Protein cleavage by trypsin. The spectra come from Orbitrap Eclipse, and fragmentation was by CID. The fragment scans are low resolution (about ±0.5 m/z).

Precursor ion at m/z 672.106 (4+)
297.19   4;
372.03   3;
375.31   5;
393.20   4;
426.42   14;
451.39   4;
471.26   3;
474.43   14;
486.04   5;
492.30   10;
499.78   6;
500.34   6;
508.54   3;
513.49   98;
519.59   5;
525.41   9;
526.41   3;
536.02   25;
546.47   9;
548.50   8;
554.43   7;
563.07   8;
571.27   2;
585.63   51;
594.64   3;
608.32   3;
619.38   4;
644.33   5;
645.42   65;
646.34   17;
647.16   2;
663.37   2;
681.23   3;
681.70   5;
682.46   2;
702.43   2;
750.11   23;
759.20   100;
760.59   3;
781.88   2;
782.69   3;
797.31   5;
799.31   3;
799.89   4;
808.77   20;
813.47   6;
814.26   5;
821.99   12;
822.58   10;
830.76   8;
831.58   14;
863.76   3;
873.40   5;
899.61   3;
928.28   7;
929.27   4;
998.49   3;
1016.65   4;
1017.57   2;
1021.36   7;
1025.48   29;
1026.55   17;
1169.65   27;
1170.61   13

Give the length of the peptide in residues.
The peptide has 22 residues.

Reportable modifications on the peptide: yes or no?
Yes, the peptide bears a TMTpro tag on the N-terminus.

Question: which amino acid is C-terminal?
Arginine [R].

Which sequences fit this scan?
(tmtpro)-GAIVPAQEVPPPTVPMDYSWAR
Certainty: 99%

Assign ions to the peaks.
797.31 = y6, 1025.48 = y8, 513.49 = y8++, 563.07 = y9++, 759.20 = y13++, 808.77 = y14++, 546.47 = b3, 645.42 = b4, 813.47 = b6, 536.02 = b8++, 1169.65 = b9, 585.63 = b9++, 821.99 = b14-H2O++, 646.34 = b4 isotope, 1026.55 = y8 isotope, 1170.61 = b9 isotope

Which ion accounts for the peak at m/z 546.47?
The signal at m/z 546.47 corresponds to b3, namely the first 3 residues (GAI), charge 1+.

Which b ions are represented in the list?
b3, b4, b6, b8 and b9.